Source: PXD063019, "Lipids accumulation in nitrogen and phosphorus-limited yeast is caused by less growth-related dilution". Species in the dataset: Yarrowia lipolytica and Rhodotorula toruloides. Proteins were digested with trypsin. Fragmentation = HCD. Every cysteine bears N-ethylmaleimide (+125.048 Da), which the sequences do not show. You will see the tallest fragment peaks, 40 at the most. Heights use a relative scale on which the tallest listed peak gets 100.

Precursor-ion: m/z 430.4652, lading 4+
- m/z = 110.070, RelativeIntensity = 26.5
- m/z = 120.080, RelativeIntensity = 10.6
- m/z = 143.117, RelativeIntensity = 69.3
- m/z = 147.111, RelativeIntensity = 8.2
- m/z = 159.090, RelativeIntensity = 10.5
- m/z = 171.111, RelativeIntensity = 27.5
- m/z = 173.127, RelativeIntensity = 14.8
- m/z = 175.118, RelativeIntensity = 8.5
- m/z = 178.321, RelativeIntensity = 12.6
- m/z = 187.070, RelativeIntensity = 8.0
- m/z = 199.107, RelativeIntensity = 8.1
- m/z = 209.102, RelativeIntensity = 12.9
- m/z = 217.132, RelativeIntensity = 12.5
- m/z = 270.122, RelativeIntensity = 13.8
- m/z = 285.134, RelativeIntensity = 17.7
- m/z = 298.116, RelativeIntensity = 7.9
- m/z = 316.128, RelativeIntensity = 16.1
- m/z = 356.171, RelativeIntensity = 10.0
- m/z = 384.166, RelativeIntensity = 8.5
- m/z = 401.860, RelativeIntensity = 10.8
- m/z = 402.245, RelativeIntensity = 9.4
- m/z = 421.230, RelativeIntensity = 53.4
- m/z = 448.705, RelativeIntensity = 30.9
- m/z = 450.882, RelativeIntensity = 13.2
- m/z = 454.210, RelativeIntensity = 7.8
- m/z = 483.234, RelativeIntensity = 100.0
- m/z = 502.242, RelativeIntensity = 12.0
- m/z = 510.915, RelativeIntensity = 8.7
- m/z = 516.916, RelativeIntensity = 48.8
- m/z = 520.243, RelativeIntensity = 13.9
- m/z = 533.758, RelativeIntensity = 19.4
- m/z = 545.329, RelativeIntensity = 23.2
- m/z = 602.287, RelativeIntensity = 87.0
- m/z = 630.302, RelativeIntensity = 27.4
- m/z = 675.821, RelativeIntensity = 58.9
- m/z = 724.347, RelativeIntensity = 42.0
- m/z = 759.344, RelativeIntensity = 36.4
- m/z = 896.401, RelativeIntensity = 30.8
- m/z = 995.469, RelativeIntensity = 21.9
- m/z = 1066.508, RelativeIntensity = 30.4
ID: AVTPFHAVHECVQR
Match confidence: 0.99
Error: -2.4 ppm
Intensity explained: 77%
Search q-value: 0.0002
Residues whose order the peaks leave open: A1-V2, V12-Q13
Ions assigned: 175.118 (y(1)) | 402.245 (y(3)) | 630.302 (y(4)) | 759.344 (y(5)) | 896.401 (y(6)) | 448.705 (y(6)²⁺) | 995.469 (y(7)) | 1066.508 (y(8)) | 533.758 (y(8)²⁺) | 356.171 (y(8)³⁺) | 602.287 (y(9)²⁺) | 401.860 (y(9)³⁺) | 675.821 (y(10)²⁺) | 450.882 (y(10)³⁺) | 724.347 (y(11)²⁺) | 483.234 (y(11)³⁺) | 516.916 (y(12)³⁺) | 171.111 (b(2)) | 143.117 (a(2)) | 199.107 (internal-TP) | 209.102 (internal-HA) | 285.134 (internal-FH) | 110.070 (imm H) | 120.080 (imm F)